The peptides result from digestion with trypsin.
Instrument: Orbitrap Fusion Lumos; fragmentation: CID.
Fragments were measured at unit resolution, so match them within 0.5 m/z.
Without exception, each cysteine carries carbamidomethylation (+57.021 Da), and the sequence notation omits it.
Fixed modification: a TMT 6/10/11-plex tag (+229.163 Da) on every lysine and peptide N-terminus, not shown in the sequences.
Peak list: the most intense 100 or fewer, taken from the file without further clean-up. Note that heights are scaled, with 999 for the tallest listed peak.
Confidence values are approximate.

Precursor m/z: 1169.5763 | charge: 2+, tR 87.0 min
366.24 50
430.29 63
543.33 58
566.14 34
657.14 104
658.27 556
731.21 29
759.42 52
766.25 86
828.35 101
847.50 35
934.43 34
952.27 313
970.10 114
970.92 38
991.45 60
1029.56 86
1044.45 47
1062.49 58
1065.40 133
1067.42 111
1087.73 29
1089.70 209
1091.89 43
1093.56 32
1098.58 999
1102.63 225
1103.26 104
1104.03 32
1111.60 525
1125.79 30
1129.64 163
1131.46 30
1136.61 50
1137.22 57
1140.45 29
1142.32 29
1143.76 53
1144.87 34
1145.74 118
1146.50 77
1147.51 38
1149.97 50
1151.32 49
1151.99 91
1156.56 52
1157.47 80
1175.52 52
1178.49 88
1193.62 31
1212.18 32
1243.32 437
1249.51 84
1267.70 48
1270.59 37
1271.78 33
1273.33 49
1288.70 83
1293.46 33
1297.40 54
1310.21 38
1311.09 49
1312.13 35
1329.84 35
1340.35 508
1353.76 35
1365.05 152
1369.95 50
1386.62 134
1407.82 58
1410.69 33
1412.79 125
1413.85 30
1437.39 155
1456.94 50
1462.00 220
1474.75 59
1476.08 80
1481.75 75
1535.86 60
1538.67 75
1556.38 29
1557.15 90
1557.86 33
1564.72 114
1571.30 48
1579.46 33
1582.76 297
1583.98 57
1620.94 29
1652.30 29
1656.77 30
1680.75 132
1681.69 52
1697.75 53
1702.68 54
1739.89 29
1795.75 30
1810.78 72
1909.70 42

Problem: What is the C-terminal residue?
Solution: R = arginine.

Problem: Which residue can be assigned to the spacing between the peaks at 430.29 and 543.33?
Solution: gap=113.04; residue=leucine or isoleucine (L/I); residue mass=113.08

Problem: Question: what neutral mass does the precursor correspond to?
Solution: 2337.138 Da, the result of (m/z minus 1.00728) times 2.

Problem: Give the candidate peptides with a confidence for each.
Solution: TVLDTS(+79.97)YALIGETVNNYR
Probability: 98%

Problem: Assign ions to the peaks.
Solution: 566.14 is y4, 766.25 is y6, 952.27 is y8, 1065.40 is y9, 1178.49 is y10, 1249.51 is y11, 1412.79 is y12, 1680.75 is y14, 1795.75 is y15, 430.29 is b2, 543.33 is b3, 658.27 is b4, 759.42 is b5, 1089.70 is b7, 1386.62 is b10, 934.43 is y8-H2O, 1481.75 is y13-H3PO4, 1582.76 is y14-H3PO4, 1697.75 is y15-H3PO4, 1810.78 is y16-H3PO4, 828.35 is b6-H3PO4, 991.45 is b7-H3PO4, 1062.49 is b8-H3PO4, 1142.32 is b8-H2O, 1175.52 is b9-H3PO4, 1288.70 is b10-H3PO4, 1474.75 is b12-H3PO4, 1413.85 is y12 isotope, 1681.69 is y14 isotope